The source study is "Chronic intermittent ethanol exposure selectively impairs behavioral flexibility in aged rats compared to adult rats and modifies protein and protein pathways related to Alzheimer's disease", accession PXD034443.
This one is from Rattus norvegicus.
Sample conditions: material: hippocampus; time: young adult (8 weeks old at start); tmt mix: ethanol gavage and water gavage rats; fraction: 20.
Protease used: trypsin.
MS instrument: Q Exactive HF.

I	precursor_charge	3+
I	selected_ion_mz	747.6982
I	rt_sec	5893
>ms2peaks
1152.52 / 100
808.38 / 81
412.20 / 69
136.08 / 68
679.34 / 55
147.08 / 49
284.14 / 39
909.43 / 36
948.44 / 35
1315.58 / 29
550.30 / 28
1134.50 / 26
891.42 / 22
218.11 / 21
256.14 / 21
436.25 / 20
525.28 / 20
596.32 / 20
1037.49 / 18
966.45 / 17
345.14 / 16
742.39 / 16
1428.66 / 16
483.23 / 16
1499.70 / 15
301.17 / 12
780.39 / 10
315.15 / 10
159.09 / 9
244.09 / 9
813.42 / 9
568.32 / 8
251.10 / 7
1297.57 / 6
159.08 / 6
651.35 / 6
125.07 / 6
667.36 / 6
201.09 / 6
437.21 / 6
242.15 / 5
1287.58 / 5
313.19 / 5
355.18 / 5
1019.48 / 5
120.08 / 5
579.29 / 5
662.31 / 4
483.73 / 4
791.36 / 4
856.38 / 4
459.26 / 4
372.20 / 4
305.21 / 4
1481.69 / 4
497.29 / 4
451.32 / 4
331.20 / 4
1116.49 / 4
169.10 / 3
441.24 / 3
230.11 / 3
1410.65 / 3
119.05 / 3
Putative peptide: [+304.2071]-MNEETGADYLAPWQLAQ, probability 0.99
Modifications: a TMTpro tag on the N-terminus
Molecular formula: C93[13C]7H150N22[15N]2O32S
Precursor mass error: -0.7 ppm
Matched intensity: 92%
Bonds covered: 15 of 16
Neutral mass: 2240.073 Da
Specificity: one end was not made by the enzyme
Order taken from the database: P12-W13
Ion assignments: imm(Y) (136.08), y1 (147.08), int. TG (159.08), imm(W) (159.09), int. AP (169.10), y2-NH3 (201.09), y2 (218.11), int. TGA (230.11), int. QL (242.15), int. NE (244.09), int. PW-CO (256.14), int. PW (284.14), tag ion (305.21), y3-H2O (313.19), int. WQ (315.15), y3 (331.20), int. TGAD (345.14), int. APW (355.18), int. PWQ (412.20), b1 (436.25), y4-H2O (441.24), y4 (459.26), int. APWQ (483.23), int. PWQL (525.28), b2 (550.30), int. PWQLA (596.32), a3 (651.35), b3-NH3 (662.31), b3 (679.34), y6 (742.39), a4 (780.39), b4-NH3 (791.36), b4 (808.38), y7 (813.42), b5-H2O (891.42), b5 (909.43), b6-H2O (948.44), b6 (966.45), b7-H2O (1019.48), b7 (1037.49), b8-H2O (1134.50), b8 (1152.52), a9 (1287.58), b9-H2O (1297.57), b9 (1315.58), b10-H2O (1410.65), b10 (1428.66), b11-H2O (1481.69), b11 (1499.70)